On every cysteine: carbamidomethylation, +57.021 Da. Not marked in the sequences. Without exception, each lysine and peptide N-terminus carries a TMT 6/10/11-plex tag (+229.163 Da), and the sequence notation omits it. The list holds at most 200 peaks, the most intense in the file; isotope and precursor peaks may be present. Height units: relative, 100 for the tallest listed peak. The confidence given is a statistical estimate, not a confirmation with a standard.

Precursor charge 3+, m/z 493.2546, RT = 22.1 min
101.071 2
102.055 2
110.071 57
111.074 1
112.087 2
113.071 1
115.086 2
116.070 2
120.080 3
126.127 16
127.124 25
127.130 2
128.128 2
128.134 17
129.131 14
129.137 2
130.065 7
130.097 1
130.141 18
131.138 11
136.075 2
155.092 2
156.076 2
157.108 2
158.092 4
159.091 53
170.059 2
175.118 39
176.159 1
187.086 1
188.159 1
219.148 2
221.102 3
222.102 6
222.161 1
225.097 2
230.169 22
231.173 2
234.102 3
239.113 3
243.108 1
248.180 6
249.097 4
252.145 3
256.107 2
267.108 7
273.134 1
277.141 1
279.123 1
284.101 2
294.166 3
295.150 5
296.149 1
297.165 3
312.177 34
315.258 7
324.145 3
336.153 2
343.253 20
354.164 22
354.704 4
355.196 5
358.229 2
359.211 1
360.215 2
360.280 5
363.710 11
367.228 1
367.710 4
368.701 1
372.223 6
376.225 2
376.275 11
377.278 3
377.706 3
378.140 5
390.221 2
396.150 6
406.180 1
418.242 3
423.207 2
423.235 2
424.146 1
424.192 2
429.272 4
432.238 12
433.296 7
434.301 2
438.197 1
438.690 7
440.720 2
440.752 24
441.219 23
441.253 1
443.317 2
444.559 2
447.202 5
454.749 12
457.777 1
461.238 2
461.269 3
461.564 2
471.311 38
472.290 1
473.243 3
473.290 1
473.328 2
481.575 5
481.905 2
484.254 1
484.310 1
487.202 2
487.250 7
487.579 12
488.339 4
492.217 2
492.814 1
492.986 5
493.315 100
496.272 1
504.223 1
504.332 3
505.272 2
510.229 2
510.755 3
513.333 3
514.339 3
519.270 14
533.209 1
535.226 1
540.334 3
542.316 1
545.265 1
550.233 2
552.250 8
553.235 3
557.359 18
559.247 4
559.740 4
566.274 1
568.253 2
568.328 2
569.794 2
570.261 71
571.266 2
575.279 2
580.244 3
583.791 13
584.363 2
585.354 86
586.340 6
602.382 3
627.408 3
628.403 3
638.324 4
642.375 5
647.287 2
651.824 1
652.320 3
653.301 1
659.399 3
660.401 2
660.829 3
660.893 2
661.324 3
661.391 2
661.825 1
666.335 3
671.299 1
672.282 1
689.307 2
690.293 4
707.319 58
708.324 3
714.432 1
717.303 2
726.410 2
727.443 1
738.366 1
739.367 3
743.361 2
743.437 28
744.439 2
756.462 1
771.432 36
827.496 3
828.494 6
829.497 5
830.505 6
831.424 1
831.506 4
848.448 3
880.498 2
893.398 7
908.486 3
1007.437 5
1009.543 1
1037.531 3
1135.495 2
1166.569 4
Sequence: IQNWHEEHR 99%
PTMs: only the fixed ones | Mass error: -0.4 ppm | Intensity explained: 67% | Backbone bonds with an ion: 8 of 8 | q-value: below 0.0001 | Protein's organism: Felis catus
Fragment annotation: b3 585.354, y4 570.261, y5 707.319, immonium H 110.071, immonium W 159.091, y1 175.118, b2 471.311, b4 771.432, y2 312.177, a4 743.437, reporter 127.124, y3 441.219, intact tag 230.169, y5++ 354.164, b1 343.253, reporter 130.141, a3 557.359, reporter 128.134, reporter 126.127, reporter 129.131, b6++ 519.270, b7++ 583.791, prec-NH3+++ 487.579, b5++ 454.749, reporter 131.138, y4-H2O 552.250, prec-H2O+++ 487.250, a1 315.258, internal-HE 267.108, y6 893.398, y6-NH3++ 438.690, internal-HEE 396.150, internal-HEE-H2O 378.140, y7 1007.437, y6++ 447.202, y2-NH3 295.150, y5-NH3 690.293, y8-NH3++ 559.740, internal-HE-H2O 249.097, y8-H2O++ 559.247, y1-NH3 158.092, b7 1166.569, b5 908.486, internal-WH 324.145, y2-H2O 294.166, y5 13C 708.324, b6 1037.531, y4-NH3 553.235, b8++ 652.320, internal-HE-CO 239.113, b6-NH3++ 510.755, reporter 128.128, y8++ 568.253, y5-H2O 689.307, immonium Q 101.071, y4 13C 571.266, immonium R-NH3 112.087, y3-H2O 423.207, y3-NH3 424.192, y8 1135.495, intact tag 13C 231.173, y1-H2O 157.108, reporter 127.130, a2 443.317, a5 880.498, b7-NH3++ 575.279, b3-NH3 568.328, a4 13C 744.439, reporter 129.137, immonium E 102.055, internal-QN 243.108, y6-H2O++ 438.197, y7++ 504.223, internal-WH-CO 296.149, immonium H 13C 111.074, internal-HEEH 533.209, a6 1009.543

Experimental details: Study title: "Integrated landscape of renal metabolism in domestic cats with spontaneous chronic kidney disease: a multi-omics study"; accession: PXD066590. Sample: Felis catus. Sample details: material: kidney cortex. Proteolytic enzyme: trypsin. MS instrument: Orbitrap Fusion Lumos.